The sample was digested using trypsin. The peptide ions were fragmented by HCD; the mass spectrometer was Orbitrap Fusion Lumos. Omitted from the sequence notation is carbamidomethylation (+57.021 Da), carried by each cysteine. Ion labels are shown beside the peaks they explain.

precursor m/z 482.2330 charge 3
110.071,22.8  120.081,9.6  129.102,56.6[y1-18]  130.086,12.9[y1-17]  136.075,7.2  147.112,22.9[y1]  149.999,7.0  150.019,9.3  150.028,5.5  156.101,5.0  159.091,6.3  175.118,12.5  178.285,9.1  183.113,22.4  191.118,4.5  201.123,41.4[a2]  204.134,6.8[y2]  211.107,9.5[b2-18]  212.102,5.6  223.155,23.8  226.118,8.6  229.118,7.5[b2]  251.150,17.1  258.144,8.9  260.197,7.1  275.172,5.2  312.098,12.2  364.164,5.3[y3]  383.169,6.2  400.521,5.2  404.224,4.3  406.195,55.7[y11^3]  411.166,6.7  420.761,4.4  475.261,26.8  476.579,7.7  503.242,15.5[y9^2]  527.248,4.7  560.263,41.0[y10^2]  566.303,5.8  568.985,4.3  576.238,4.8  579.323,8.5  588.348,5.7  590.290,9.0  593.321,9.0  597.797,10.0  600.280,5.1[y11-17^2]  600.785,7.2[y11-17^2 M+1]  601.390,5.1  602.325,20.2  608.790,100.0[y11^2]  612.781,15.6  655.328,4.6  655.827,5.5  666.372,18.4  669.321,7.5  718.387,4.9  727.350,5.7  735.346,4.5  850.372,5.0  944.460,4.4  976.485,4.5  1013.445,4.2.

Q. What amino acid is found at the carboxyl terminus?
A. K = lysine.

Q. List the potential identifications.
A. EVPNGLRDEACGK
Probability correct: 99%